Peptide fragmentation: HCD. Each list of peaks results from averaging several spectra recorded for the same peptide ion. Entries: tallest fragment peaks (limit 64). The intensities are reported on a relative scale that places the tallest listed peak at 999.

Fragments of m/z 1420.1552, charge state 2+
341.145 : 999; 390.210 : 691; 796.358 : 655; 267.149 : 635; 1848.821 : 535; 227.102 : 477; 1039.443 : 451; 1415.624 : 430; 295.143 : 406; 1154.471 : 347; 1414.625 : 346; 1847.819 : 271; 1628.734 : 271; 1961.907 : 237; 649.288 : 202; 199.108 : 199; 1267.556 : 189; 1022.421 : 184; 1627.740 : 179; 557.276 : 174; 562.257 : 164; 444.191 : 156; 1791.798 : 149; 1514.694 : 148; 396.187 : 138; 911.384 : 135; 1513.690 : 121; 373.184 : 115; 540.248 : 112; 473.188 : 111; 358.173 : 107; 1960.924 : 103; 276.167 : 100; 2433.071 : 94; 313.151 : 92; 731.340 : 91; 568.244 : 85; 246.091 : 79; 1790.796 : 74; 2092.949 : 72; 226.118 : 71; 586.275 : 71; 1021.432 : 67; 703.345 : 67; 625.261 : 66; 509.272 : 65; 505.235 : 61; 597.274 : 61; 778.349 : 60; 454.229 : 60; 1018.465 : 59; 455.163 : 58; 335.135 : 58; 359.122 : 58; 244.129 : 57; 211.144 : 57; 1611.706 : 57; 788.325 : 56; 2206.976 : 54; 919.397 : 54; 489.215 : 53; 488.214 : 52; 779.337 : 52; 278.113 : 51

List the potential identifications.
FFLPENMLGYNVFIDQDFSGDNTR, 0.99

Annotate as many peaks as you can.
276.167 y(2) +TR
390.210 y(3) +N
505.235 y(4) +D
562.257 y(5) +G
649.288 y(6) +S
796.358 y(7) +F
911.384 y(8) +D
1039.443 y(9) +Q
1154.471 y(10) +D
1267.556 y(11) +I
1414.625 y(12) +F
1513.690 y(13) +V
1627.740 y(14) +N
1790.796 y(15) +Y
1847.819 y(16) +G
295.143 b(2) +FF
373.184 y(3)-17
488.214 y(4)-17
778.349 y(7)-18
779.337 y(7)-17
1021.432 y(9)-18
1022.421 y(9)-17
731.340 b(6)-17
2433.071 b(21)-17
267.149 a(2)
199.108 internal-PE-28
211.144 internal-LP
227.102 internal-PE
246.091 internal-NM
278.113 internal-YN
335.135 internal-GYN
341.145 internal-PEN
359.122 internal-DQD
454.229 internal-LPEN
1415.624 y(12) isotope
1514.694 y(13) isotope
1628.734 y(14) isotope
1791.798 y(15) isotope
1848.821 y(16) isotope

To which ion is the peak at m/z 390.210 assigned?
Peak m/z 390.210 -> y(3): the last 3 residues (NTR), charge 1+.

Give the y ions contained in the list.
y2, y3, y4, y5, y6, y7, y8, y9, y10, y11, y12, y13, y14, y15 and y16.

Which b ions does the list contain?
b2.